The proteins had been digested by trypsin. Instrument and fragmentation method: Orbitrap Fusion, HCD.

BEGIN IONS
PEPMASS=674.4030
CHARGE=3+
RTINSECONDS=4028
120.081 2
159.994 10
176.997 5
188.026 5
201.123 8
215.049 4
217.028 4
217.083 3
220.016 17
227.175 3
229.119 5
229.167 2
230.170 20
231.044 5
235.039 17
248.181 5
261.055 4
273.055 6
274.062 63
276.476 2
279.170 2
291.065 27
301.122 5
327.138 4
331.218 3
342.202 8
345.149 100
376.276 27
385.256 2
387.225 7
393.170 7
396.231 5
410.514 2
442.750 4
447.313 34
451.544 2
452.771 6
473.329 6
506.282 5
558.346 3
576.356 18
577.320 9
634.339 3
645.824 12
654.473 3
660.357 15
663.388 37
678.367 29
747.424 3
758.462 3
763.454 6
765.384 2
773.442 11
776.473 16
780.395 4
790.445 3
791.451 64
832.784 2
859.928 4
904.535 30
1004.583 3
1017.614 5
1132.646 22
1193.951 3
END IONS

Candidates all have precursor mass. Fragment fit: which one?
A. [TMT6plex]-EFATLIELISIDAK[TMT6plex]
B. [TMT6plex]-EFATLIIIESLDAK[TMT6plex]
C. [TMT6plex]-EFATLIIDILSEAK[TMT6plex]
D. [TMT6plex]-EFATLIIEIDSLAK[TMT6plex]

C, which is [TMT6plex]-EFATLIIDILSEAK[TMT6plex].

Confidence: confident
Fragment annotation: {"376.28": "y1", "447.31": "y2", "576.36": "y3", "663.39": "y4", "776.47": "y5", "1004.58": "y7", "758.46": "y12++", "506.28": "b2", "577.32": "b3", "678.37": "b4", "791.45": "b5", "904.54": "b6", "1017.61": "b7", "1132.65": "b8", "558.35": "y3-H2O", "660.36": "b4-H2O", "773.44": "b5-H2O", "331.22": "a1", "763.45": "a5", "201.12": "LS internal", "217.08": "SE internal", "227.18": "LI internal", "229.12": "ID internal", "342.20": "IID internal", "120.08": "imm(F)", "230.17": "cleaved tag"}